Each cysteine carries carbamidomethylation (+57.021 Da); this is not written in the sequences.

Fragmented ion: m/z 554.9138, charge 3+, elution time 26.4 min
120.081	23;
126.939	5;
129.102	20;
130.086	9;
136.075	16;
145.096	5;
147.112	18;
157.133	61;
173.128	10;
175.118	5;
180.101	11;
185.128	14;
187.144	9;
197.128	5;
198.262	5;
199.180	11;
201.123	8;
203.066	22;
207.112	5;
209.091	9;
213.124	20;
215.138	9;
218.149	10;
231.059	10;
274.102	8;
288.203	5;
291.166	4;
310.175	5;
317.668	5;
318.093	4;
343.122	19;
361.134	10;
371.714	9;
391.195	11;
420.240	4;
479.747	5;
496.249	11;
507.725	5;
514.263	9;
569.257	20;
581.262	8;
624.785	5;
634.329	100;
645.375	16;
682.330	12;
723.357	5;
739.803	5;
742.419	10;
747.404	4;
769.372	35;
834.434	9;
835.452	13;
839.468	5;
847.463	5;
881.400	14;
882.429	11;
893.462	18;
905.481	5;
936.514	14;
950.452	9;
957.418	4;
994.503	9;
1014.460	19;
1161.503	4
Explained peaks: 147.112 y1 +K, 218.149 y2 +A, 723.357 y6, 957.418 y8 +SM[Oxidation], 1014.460 y9 +G, 507.725 y9²⁺, 1161.503 y10 +F, 581.262 y10²⁺, 624.785 y11²⁺ +S, 739.803 y13²⁺ +DD, 185.128 b2 +AI, 129.102 y1-H2O, 130.086 y1-NH3, 201.123 y2-NH3, 950.452 y9-CH4SO, 157.133 a2, 318.093 int DDS, 391.195 int DFK, 120.081 imm. F
Possible identities: {"AIDDSFGSM[Oxidation]DDFKAK": "99%"}
Chemical formula: C71H107N17O27S | Precursor mass error: -2.8 ppm | Share of listed intensity explained: 30% | Backbone bonds with an ion: 8 of 14 | Observed mass: 1661.720 Da | Stretches of unproven order: A1-I2, S8-M9, D10-K13

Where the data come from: Cleaved with trypsin. Fragmentation technique: HCD.